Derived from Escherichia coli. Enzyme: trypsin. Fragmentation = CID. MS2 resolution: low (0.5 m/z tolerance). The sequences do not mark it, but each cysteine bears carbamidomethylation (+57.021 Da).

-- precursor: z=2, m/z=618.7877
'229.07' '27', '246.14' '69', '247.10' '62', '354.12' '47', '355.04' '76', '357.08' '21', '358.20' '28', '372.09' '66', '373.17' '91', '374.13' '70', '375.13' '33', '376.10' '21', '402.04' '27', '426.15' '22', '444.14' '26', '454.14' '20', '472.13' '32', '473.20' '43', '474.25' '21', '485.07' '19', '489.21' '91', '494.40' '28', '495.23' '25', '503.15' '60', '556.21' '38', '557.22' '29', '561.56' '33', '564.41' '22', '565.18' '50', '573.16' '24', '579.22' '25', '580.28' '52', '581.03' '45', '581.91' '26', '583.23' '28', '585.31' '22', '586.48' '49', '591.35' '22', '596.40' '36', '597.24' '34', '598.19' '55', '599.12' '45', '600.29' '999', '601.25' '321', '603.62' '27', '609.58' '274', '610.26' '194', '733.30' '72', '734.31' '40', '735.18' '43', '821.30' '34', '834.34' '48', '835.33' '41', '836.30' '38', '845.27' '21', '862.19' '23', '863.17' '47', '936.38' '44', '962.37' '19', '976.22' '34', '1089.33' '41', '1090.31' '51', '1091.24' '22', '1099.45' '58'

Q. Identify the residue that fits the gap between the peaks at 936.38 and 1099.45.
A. Gap: 163.07 | Match: methionine (M) with dioxidation | Residue mass: 163.03

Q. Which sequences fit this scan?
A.
* HM[Dioxidation]DYGVQINK (90%)

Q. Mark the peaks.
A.
357.08 y(3)-NH3
374.13 y(3)
489.21 b(8)²⁺
579.22 b(4)
583.23 y(5)-H2O
601.25 y(5)
609.58 precursor-H2O²⁺
735.18 b(6)
821.30 y(7)
845.27 b(7)-H2O
863.17 b(7)
936.38 y(8)
1090.31 b(9)
1091.24 b(9) 13C
1099.45 y(9)

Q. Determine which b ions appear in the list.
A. b4, b6, b7, b8 and b9.

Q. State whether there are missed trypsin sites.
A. There are none.

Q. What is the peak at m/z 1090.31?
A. Peak m/z 1090.31 -> b(9): the first 9 residues (HMDYGVQIN), charge 1+.

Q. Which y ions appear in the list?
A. y3, y5, y7, y8 and y9.